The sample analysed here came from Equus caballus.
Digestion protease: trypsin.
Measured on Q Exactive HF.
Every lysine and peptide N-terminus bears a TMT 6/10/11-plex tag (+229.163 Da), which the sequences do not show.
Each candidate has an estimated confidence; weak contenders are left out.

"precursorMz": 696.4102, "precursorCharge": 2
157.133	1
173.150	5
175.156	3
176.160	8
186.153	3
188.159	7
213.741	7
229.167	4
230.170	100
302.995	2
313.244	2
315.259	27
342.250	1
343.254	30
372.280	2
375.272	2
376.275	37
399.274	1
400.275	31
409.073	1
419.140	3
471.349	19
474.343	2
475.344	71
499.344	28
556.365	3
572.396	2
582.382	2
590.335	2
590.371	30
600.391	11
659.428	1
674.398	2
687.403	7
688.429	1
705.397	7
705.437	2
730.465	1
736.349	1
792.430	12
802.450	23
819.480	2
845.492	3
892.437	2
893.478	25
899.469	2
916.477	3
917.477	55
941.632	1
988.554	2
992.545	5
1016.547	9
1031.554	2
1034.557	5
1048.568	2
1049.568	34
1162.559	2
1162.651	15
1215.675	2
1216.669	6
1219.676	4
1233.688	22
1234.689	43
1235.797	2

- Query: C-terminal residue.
  Lysine, i.e. K.

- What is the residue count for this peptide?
  Length: 9 residues.

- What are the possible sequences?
  LGVTSDDVK
Confidence in the match: 0.99
Not ruled out: nothing close

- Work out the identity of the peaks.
  intact tag 230.17; y_2 475.34; b_7 917.48; y_1 376.28; y_8 1049.57; b_2 400.28; b_1 343.25; y_3 590.37; b_3 499.34; a_1 315.26; y_6 893.48; b_6 802.45; a_3 471.35; y_5 792.43; b_4 600.39; b_8 1016.55; prec-H2O²⁺ 687.40; y_4 705.40; y_7 992.55; int TSDD 419.14; a_2 372.28; b_4-H2O 582.38; b_7-H2O 899.47; a_4 572.40; a_8 988.55; y_8-H2O 1031.55

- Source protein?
  Malate dehydrogenase (MDH1, A0A9L0S5Z4), residues 189 to 197 (other genes whose proteins hold it: 1).

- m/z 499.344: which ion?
  That peak, m/z 499.344, is b_3: the first 3 residues (LGV), charge 1+.

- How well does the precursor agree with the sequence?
  -1.1 ppm, based on a calculated m/z of 696.4109.

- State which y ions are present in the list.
  y1, y2, y3, y4, y5, y6, y7 and y8.